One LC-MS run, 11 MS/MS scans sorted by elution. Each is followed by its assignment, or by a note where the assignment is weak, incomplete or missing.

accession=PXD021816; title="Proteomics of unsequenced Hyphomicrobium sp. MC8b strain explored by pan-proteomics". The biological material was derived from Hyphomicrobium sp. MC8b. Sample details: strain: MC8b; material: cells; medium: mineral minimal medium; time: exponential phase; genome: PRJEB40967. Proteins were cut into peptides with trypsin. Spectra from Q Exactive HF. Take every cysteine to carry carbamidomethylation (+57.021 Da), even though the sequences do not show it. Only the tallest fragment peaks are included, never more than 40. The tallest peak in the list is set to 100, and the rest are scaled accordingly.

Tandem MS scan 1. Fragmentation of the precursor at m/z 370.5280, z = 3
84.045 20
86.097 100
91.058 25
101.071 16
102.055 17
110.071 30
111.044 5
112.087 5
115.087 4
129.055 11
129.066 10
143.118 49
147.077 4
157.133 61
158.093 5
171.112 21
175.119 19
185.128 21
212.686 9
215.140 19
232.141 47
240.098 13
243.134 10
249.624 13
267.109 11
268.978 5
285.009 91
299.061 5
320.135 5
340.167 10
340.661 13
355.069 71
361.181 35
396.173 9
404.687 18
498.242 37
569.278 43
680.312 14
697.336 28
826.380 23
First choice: no confident match

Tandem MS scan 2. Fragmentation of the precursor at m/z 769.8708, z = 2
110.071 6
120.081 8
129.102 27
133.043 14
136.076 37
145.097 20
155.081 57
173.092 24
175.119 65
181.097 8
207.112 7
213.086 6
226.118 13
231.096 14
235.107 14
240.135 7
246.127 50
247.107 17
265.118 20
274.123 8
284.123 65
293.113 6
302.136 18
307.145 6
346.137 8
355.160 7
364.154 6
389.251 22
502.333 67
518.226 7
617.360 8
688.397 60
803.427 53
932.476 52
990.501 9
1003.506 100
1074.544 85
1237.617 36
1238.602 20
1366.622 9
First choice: unknown

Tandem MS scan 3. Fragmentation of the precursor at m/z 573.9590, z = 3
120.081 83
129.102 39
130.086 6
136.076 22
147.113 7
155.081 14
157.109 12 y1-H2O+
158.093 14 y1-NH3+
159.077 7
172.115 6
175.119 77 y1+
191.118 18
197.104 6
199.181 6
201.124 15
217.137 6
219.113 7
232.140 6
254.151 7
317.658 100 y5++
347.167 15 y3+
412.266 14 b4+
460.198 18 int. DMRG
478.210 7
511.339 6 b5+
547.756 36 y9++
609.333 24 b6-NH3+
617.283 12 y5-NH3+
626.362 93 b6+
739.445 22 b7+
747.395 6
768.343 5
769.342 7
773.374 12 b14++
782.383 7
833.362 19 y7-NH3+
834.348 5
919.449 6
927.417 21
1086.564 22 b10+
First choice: R[Methyl]GIAVDLMTDMRGDR 0.25; alternatively RGIAVD[Methyl]LMTDMRGDR 0.10
The peaks do not settle the modification site.

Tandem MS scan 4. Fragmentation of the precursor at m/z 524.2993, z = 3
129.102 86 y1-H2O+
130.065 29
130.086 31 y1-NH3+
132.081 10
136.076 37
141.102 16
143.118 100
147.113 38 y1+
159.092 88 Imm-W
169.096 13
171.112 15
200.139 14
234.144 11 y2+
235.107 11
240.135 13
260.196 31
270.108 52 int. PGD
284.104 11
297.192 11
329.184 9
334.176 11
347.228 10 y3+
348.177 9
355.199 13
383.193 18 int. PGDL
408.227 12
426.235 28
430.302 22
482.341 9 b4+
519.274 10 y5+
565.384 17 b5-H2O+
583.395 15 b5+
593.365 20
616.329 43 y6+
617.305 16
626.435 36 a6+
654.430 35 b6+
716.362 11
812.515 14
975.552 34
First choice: RIIVTAWNPGDLSK via the M+1 peak 0.99
Chemical formula: C71H116N20O20; Bonds covered: 8 of 13; Order taken from the database: R1-V4, W7-N8, G10-D11

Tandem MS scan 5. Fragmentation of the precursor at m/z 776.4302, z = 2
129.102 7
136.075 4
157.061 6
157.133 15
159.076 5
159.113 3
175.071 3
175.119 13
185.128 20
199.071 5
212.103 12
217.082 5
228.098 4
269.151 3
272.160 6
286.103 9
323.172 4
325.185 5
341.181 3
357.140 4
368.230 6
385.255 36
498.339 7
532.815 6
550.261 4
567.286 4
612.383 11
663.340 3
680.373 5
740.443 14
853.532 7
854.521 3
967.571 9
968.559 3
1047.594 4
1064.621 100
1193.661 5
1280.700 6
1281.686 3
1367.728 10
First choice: no peptide assigned

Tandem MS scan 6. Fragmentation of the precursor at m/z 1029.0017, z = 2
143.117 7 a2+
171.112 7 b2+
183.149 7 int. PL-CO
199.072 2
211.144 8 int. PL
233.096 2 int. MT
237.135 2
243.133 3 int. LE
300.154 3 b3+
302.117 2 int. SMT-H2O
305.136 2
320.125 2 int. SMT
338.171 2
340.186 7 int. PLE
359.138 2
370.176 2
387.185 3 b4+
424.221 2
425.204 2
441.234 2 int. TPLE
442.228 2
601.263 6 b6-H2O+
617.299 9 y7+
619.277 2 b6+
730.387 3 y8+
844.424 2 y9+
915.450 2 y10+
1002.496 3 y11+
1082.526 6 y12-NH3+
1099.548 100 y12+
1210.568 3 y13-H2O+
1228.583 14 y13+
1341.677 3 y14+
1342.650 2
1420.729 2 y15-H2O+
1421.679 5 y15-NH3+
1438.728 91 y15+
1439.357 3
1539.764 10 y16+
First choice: GLESMTPLEPSANIGSGAGP[Oxidation]R 0.65

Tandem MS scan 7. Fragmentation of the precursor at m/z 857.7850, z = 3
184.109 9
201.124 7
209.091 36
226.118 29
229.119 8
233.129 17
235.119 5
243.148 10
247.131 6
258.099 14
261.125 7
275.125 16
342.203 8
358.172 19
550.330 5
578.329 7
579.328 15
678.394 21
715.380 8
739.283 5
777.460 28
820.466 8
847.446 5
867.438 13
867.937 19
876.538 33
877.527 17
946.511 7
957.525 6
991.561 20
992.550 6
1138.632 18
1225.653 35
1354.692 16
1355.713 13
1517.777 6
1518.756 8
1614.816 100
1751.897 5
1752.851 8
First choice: none found

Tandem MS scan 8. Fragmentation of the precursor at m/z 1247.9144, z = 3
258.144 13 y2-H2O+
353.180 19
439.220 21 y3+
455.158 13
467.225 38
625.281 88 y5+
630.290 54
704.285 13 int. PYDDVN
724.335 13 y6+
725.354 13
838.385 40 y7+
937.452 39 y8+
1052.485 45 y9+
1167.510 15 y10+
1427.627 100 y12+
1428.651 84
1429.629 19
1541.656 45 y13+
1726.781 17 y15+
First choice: NLQNYTQM[Oxidation]GGSLEVFSLDGKNPYDDVNVGEYEK via the M+2 peak 0.80

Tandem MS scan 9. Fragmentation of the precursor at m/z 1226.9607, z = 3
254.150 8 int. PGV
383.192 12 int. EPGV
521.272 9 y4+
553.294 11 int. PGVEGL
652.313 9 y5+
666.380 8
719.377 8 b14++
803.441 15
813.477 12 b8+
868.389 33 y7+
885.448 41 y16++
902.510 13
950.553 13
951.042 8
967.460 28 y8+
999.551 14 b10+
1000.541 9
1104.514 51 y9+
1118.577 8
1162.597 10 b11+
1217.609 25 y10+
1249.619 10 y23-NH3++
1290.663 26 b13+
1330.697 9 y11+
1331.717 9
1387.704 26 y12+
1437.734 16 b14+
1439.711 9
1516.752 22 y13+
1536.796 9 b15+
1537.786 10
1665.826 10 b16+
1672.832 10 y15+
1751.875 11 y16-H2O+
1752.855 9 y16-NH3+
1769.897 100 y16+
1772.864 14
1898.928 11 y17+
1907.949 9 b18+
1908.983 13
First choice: VKGTVTNIADYGAFVELEPGVEGLIHVSEMSWTK via the M+2 peak 0.99
Chemical formula: C166H258N40O52S; Bonds covered: 19 of 33; Order taken from the database: V1-I8, A9-D10, G12-A13, G20-V21, S28-E29, S31-K34

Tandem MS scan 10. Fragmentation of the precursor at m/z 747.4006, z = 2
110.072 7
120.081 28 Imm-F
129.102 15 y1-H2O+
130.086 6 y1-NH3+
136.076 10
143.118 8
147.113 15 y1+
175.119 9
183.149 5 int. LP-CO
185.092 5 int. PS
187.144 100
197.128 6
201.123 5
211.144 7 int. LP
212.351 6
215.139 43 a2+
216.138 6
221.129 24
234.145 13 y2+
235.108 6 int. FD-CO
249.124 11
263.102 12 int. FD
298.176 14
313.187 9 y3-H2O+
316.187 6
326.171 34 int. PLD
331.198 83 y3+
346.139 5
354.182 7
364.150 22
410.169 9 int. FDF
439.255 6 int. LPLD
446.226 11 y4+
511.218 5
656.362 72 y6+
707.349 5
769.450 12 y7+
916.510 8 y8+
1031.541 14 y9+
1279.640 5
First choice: ELAFDFLPLDPSK via the M+2 peak 0.90
Chemical formula: C71H106N14O21; Bonds covered: 8 of 12; Order taken from the database: E1-F4, P8-L9

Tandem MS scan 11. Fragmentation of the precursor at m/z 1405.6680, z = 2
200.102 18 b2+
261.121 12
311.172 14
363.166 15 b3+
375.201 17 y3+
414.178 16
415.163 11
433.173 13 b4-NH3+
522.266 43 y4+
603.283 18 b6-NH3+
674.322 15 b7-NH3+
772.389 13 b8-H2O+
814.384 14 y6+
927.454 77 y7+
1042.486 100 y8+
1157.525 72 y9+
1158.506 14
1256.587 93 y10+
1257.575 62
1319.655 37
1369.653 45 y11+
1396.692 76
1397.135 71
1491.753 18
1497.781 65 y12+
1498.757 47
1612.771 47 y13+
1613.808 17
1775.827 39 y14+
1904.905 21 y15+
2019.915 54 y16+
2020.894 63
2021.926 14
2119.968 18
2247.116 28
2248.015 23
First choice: QAYSLGAVDEYDKIVDDIYEFAER via the M+1 peak 0.99
Chemical formula: C126H185N29O44; Bonds covered: 15 of 23; Order taken from the database: Q1-A2, S4-V8, Y19-E20, A22-R24